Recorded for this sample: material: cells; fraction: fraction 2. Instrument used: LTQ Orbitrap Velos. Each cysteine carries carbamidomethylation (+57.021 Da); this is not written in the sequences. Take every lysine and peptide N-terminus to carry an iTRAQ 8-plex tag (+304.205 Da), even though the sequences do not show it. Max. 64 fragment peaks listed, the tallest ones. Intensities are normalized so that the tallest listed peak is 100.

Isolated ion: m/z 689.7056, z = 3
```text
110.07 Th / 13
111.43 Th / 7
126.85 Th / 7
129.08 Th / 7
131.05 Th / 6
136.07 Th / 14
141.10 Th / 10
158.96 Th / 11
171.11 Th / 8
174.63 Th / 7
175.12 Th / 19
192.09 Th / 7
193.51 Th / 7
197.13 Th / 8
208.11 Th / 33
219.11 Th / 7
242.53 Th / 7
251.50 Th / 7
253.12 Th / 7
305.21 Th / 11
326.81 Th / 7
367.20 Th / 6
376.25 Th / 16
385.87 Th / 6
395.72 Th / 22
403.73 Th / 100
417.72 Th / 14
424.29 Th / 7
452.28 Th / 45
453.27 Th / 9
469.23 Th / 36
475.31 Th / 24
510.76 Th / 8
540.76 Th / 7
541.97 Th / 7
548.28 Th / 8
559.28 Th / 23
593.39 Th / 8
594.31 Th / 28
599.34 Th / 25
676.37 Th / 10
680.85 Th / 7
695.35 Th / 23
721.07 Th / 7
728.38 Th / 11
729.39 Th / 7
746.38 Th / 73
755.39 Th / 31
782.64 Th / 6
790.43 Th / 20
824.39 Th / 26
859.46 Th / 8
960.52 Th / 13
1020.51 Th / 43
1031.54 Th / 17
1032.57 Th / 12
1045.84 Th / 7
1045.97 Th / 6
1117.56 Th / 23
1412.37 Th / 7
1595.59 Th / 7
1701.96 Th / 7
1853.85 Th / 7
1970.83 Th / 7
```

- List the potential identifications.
  AVSNNM(ox)VATLPTPEFR [0.90]

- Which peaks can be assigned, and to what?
  175.12 y1
305.21 whole tag
376.25 b1
475.31 b2
548.28 y4
676.37 b4
728.38 y6-18
729.39 y6-18 isotope
746.38 y6
790.43 b5
859.46 y7
960.52 y8
1031.54 y9

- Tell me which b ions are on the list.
  b1, b2, b4 and b5.

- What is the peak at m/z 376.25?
  What appears at m/z 376.25 is b1, namely the first residue (A), charge 1+.